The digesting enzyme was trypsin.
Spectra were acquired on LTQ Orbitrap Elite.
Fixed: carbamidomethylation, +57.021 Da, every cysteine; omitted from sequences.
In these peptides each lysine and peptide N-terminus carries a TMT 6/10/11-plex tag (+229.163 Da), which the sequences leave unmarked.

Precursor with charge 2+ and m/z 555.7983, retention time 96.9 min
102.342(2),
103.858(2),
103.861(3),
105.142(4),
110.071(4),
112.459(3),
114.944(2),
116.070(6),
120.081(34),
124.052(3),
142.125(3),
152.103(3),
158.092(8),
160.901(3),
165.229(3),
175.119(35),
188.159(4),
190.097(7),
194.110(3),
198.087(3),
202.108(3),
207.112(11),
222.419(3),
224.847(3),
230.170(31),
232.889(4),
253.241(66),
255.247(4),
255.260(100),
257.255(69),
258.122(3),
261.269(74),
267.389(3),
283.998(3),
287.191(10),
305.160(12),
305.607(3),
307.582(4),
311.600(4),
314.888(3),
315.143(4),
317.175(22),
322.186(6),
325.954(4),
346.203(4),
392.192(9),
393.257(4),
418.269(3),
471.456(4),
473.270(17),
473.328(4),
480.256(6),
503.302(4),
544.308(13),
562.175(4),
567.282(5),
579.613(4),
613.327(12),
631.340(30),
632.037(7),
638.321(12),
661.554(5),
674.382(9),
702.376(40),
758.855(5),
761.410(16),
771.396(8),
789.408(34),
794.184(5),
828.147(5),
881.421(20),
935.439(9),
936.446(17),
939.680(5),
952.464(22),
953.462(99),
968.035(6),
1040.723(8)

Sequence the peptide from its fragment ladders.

For precursor m/z 555.7983 and charge 2+: neutral mass 1109.582 Da.

With water plus a proton (19.018) as the starting point, the y ladder from the C-terminus reads:
y1 175.119: +156.101 = R
y2 322.186: +147.067 = F
y4 480.256: +158.070 = a mass that would fit A + S, or G + T
y5 567.282: +87.026 = S
y6 638.321: +71.039 = A
Mass difference, last y ion to MH+: 472.27 = a mass that would fit D + Q, or E + N, or G + W, after taking off the terminal +229.16

b series, read from the N-terminus, beginning at a proton (1.007):
b1 287.191: +286.184 = G with the terminal +229.16
b2 473.270: +186.079 = W
b3 544.308: +71.038 = A
b4 631.340: +87.032 = S
b5 702.376: +71.036 = A
b6 789.408: +87.032 = S
From the final b ion to the whole peptide (MH+ minus water): 303.17 = a mass that would fit F + R

The peptide that matches is GWASASFR, with a calculated mass of 1109.582 Da.

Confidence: very strong
Peaks accounted for:
175.119,y1
322.186,y2
480.256,y4
567.282,y5
638.321,y6
287.191,b1
473.270,b2
544.308,b3
631.340,b4
702.376,b5
789.408,b6
158.092,y1-NH3
305.160,y2-NH3
392.192,y3-NH3
613.327,b4-H2O
771.396,b6-H2O
674.382,a5
761.410,a6
120.081,immonium F
230.170,whole tag